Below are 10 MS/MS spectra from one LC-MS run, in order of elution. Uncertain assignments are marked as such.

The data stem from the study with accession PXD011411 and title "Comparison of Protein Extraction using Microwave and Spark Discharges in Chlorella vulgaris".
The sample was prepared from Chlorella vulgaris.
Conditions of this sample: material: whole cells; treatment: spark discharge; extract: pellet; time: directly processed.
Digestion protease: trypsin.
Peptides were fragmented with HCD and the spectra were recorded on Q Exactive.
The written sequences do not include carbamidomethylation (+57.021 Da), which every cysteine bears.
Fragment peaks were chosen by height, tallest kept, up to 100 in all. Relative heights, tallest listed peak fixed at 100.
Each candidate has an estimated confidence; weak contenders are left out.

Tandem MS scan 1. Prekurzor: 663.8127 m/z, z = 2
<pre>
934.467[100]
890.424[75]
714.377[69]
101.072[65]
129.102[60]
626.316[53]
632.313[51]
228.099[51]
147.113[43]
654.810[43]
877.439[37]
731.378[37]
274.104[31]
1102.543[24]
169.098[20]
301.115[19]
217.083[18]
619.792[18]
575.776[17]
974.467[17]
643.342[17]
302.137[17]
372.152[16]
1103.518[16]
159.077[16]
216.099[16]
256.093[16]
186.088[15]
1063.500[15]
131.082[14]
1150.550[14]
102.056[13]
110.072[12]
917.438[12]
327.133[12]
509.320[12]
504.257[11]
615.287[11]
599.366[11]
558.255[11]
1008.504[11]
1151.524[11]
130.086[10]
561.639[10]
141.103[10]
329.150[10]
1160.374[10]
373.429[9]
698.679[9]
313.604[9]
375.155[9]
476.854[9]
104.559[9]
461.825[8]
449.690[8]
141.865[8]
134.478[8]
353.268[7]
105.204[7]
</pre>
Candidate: no confident match
Measured neutral mass: 1325.611 Da

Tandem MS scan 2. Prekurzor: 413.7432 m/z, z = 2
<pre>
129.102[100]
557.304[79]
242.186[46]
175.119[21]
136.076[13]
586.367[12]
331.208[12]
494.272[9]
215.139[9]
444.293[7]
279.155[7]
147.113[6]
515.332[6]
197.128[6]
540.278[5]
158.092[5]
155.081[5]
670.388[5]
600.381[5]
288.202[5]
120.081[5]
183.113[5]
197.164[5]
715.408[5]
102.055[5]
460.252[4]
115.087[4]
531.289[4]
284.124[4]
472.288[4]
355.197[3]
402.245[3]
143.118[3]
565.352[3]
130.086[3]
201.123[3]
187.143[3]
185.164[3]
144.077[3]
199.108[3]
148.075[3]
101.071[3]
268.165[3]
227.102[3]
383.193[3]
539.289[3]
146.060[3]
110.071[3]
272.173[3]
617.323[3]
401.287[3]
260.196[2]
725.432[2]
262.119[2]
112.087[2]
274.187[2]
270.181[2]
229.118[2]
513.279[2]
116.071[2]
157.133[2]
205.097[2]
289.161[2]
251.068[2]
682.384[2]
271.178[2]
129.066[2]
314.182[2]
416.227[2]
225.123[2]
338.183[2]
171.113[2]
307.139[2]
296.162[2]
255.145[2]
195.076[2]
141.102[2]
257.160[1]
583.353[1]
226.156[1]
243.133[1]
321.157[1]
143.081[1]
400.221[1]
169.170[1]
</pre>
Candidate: DPAVGVIR [about even]
Measured neutral mass: 825.472 Da
Fragment annotation: 112.09 -> imm. R-NH3 | 158.09 -> y1-NH3 | 175.12 -> y1 | 195.08 -> b2-H2O | 271.18 -> y2-NH3 | 284.12 -> b3 | 288.20 -> y2 | 355.20 -> a4 | 383.19 -> b4 | 444.29 -> y4

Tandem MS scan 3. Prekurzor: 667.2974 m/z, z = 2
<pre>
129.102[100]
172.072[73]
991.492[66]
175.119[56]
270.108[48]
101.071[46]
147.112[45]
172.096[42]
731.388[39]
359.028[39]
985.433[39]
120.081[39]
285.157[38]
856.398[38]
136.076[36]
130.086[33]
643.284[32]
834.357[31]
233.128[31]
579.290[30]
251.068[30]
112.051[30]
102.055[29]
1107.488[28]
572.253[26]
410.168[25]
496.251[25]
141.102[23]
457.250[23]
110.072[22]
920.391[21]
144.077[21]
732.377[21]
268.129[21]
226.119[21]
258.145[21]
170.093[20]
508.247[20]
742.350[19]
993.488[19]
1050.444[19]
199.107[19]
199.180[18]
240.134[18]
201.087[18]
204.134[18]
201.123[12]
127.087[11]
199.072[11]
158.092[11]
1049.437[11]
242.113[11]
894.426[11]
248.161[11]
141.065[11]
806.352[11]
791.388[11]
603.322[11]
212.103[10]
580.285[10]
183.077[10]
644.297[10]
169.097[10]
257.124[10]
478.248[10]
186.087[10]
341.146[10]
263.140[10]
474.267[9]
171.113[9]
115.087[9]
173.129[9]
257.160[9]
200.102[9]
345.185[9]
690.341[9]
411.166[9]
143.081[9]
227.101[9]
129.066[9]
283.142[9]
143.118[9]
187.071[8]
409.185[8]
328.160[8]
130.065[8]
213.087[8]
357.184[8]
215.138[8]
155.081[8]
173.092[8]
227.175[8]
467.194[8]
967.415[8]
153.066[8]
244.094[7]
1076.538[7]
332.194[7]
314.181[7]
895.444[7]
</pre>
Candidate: NGLENYAYSM[Oxidation]R [almost certain]
Modifications: oxidation on M10
Theoretical neutral mass: 1332.5769 Da
Explained intensity: 28%
Measured neutral mass: 1332.580 Da
Fragment annotation: 102.06 -> imm. E | 136.08 -> imm. Y | 144.08 -> a2 | 158.09 -> y1-NH3 | 172.07 -> b2 | 175.12 -> y1 | 257.16 -> a3 | 268.13 -> b3-NH3 | 285.16 -> b3 | 409.19 -> y3 | 508.25 -> y4-CH4SO | 572.25 -> y4 | 579.29 -> y5-CH4SO | 643.28 -> y5 | 742.35 -> y6-CH4SO | 806.35 -> y6 | 856.40 -> y7-CH4SO | 920.39 -> y7 | 985.43 -> y8-CH4SO | 1049.44 -> y8

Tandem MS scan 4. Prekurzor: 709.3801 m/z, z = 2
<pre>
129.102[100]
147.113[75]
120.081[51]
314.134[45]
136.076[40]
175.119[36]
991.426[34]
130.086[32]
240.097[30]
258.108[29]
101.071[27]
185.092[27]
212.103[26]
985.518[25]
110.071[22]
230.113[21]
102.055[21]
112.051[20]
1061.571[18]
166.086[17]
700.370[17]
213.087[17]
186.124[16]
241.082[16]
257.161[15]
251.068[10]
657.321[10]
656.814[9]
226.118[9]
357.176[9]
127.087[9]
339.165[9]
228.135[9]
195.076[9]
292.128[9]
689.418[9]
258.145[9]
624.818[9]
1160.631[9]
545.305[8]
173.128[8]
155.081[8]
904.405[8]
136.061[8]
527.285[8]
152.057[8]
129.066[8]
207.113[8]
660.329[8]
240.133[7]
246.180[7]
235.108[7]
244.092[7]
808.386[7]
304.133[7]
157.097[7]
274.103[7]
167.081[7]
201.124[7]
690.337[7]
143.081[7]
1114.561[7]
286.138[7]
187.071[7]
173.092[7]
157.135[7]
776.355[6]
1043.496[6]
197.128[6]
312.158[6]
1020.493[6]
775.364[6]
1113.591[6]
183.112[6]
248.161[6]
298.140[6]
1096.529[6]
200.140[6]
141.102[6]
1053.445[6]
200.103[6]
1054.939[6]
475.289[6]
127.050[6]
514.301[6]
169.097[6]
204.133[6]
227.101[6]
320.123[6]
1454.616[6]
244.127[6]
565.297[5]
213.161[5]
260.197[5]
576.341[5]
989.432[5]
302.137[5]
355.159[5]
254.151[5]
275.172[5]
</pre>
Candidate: QEVSGEVLTTVQK [almost certain]
Modifications: none
Theoretical neutral mass: 1416.7460 Da
Explained intensity: 38%
Protein: Uncharacterized protein (D9Q98_000573, A0A9D4TYM6)
Organism: Chlorella vulgaris
Measured neutral mass: 1416.746 Da
Fragment annotation: 101.07 -> a1 | 102.06 -> imm. E | 129.10 -> y1-H2O | 130.09 -> y1-NH3 | 147.11 -> y1 | 226.12 -> int. VSG-H2O | 230.11 -> a2 | 240.10 -> b2-H2O | 241.08 -> b2-NH3 | 244.13 -> int. VSG | 257.16 -> y2-H2O | 258.11 -> b2 | 258.15 -> y2-NH3 | 274.10 -> int. SGE | 275.17 -> y2 | 286.14 -> int. GEV | 339.17 -> b3-H2O | 357.18 -> b3 | 475.29 -> y4 | 576.34 -> y5 | 689.42 -> y6 | 700.37 -> precursor-H2O²⁺ | 1061.57 -> y10 | 1160.63 -> y11

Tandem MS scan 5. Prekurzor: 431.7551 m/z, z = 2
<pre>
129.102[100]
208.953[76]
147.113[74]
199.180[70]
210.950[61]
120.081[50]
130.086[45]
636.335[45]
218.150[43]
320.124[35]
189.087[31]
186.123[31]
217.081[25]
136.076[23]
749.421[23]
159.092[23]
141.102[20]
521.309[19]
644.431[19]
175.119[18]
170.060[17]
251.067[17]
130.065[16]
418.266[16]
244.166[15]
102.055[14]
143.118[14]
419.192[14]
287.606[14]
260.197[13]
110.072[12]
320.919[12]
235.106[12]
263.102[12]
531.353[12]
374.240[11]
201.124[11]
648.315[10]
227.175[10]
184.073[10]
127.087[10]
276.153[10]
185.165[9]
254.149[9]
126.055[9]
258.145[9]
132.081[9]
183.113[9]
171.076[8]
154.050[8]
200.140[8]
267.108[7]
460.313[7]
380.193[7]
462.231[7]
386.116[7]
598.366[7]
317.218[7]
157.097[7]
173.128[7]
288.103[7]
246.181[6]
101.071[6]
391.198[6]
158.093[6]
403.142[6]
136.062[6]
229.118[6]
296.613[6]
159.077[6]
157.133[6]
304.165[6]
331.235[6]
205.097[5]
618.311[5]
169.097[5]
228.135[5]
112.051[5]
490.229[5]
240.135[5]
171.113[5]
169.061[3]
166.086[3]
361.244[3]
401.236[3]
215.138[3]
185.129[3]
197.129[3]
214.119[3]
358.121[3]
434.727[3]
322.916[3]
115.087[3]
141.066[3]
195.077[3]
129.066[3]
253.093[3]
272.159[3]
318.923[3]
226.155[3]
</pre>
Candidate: IIDFGVAK [almost certain]
Modifications: none
Theoretical neutral mass: 861.4960 Da
Explained intensity: 40%
Protein: Protein kinase domain-containing protein (D9Q98_008539, A0A9D4TI97)
Organism: Chlorella vulgaris
Measured neutral mass: 861.496 Da
Fragment annotation: 120.08 -> imm. F | 129.10 -> y1-H2O | 130.09 -> y1-NH3 | 147.11 -> y1 | 199.18 -> a2 | 200.14 -> y2-H2O | 201.12 -> y2-NH3 | 218.15 -> y2 | 227.18 -> b2 | 228.14 -> int. GVA | 304.17 -> int. FGV | 317.22 -> y3 | 320.12 -> int. DFG | 374.24 -> y4 | 419.19 -> int. DFGV | 521.31 -> y5 | 636.34 -> y6 | 749.42 -> y7

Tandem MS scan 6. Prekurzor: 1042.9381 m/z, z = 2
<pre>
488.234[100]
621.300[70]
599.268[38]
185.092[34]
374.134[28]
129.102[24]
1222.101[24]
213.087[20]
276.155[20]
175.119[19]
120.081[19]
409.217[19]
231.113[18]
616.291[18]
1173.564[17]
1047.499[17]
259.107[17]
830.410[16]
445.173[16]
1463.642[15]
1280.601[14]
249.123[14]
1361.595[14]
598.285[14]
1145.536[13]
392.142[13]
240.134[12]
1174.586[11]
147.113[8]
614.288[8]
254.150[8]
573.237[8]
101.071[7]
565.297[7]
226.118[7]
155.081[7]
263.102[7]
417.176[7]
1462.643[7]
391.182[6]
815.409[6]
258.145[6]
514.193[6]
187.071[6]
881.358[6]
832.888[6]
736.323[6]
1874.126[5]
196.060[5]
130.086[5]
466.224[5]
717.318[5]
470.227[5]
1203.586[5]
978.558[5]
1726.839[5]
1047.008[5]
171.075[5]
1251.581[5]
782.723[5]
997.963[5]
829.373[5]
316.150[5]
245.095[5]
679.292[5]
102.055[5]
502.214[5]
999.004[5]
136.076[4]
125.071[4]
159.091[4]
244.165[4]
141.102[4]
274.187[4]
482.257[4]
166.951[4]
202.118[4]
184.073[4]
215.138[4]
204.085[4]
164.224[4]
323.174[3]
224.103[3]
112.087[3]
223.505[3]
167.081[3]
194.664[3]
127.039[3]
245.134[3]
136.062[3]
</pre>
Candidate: EFDACTTDWETIQPDEK [almost certain]
Modifications: only the fixed ones
Theoretical neutral mass: 2083.8681 Da
Explained intensity: 44%
Protein: Uncharacterized protein (D9Q98_005660, A0A9D4TMD6)
Organism: Chlorella vulgaris
Measured neutral mass: 2083.862 Da
Fragment annotation: 101.07 -> imm. Q | 102.06 -> a1 | 120.08 -> imm. F | 129.10 -> y1-H2O | 130.09 -> y1-NH3 | 147.11 -> y1 | 159.09 -> imm. W | 249.12 -> a2 | 258.15 -> y2-H2O | 259.11 -> b2-H2O | 276.16 -> y2 | 374.13 -> b3-H2O | 391.18 -> y3 | 392.14 -> b3 | 417.18 -> int. WET | 445.17 -> b4-H2O | 470.23 -> y4-H2O | 488.23 -> y4 | 598.29 -> y5-H2O | 599.27 -> y5-NH3 | 616.29 -> y5 | 830.41 -> y7 | 1145.54 -> y9 | 1361.60 -> y11 | 1462.64 -> y12

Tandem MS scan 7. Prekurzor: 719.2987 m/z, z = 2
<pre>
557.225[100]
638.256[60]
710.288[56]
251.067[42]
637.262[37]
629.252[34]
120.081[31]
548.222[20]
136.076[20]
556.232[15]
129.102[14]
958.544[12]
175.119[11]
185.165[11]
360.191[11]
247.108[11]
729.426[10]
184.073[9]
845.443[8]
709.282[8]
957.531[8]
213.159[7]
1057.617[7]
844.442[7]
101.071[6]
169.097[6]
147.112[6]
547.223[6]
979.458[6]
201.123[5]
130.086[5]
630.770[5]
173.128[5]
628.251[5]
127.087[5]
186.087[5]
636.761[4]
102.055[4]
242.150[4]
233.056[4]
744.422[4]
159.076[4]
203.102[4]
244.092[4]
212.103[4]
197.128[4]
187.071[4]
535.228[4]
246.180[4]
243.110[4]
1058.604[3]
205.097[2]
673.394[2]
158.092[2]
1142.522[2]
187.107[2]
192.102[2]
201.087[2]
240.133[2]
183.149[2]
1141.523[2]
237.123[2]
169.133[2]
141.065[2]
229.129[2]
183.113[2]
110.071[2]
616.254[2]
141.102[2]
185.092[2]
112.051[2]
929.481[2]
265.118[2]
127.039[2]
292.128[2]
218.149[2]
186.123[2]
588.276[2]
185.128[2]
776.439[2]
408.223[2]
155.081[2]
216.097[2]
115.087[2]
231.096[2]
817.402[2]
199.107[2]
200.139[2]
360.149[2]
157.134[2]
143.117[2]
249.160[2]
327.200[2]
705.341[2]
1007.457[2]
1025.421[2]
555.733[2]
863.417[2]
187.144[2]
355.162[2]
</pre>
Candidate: not identified
Measured neutral mass: 1436.583 Da

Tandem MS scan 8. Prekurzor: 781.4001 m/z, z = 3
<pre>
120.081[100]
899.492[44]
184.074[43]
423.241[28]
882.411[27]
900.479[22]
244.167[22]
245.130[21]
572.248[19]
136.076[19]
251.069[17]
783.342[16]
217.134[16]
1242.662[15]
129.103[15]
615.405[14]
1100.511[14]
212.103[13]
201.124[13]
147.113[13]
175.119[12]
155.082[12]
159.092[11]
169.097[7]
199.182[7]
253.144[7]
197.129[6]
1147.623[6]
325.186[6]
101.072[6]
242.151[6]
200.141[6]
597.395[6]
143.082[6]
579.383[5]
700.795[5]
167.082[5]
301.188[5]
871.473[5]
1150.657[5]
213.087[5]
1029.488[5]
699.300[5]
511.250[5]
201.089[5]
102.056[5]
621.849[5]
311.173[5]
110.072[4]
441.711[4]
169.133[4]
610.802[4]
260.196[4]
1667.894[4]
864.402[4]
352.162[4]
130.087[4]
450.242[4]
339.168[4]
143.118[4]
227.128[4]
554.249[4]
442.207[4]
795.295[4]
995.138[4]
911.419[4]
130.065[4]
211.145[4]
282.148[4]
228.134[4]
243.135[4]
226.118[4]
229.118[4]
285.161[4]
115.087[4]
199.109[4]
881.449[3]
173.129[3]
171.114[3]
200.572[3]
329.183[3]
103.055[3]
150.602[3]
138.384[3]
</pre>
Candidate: HDVGYPGGVFAPFVPGNLEELK [highly likely]
Modifications: none
Theoretical neutral mass: 2341.1743 Da
Explained intensity: 43%
Protein: Chlorophyll a-b binding protein, chloroplastic (D9Q98_005969, A0A9D4TWQ0)
Organism: Chlorella vulgaris
Measured neutral mass: 2341.178 Da
Fragment annotation: 102.06 -> imm. E | 110.07 -> imm. H | 120.08 -> imm. F | 129.10 -> y1-H2O | 130.09 -> y1-NH3 | 136.08 -> imm. Y | 147.11 -> y1 | 212.10 -> int. PGG | 260.20 -> y2 | 311.17 -> int. PGGV | 352.16 -> b3 | 441.71 -> b9²⁺ | 450.24 -> y8²⁺ | 511.25 -> int. PGNLE | 572.25 -> b5 | 621.85 -> y11²⁺ | 783.34 -> b8 | 864.40 -> b9-H2O | 882.41 -> b9 | 899.49 -> y8 | 1029.49 -> b10 | 1100.51 -> b11 | 1242.66 -> y11

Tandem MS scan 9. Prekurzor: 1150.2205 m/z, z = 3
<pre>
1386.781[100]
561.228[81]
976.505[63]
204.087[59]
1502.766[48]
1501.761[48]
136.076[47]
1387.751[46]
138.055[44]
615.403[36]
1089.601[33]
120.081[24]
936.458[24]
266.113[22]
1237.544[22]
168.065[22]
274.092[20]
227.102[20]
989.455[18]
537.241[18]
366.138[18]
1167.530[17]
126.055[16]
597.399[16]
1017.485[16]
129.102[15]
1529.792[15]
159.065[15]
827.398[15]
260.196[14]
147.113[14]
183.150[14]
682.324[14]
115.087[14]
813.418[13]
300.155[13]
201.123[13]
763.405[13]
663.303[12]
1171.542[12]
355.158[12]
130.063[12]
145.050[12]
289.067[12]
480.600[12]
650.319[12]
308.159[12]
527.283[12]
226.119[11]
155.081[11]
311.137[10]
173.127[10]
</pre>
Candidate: unknown
Measured neutral mass: 3447.640 Da

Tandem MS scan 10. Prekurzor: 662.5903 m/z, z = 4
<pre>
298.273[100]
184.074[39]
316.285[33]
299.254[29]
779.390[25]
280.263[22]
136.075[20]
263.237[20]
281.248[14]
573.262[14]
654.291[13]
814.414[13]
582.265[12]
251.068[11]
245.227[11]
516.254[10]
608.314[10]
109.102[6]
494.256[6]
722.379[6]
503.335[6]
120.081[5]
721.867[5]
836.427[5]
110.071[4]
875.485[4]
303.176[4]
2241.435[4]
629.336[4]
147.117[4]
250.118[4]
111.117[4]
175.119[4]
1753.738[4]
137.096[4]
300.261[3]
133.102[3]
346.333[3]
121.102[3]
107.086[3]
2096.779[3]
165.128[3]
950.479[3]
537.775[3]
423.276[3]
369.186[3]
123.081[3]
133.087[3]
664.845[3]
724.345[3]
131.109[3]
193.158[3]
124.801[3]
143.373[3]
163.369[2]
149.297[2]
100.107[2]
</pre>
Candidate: RPDFIANYIDNLIDWNRVEQR [almost certain]
Modifications: none
Theoretical neutral mass: 2646.3303 Da
Explained intensity: 21%
Protein: Superoxide dismutase (D9Q98_003245, A0A9D4YZ89)
Organism: Chlorella vulgaris
Measured neutral mass: 2646.332 Da
Fragment annotation: 120.08 -> imm. F | 136.08 -> imm. Y | 175.12 -> y1 | 250.12 -> b4-NH3²⁺ | 303.18 -> y2 | 369.19 -> b3 | 494.26 -> y7²⁺ | 516.25 -> b4 | 608.31 -> y9²⁺ | 629.34 -> b5 | 664.85 -> y10²⁺ | 721.87 -> y11²⁺ | 779.39 -> y12²⁺ | 814.41 -> b7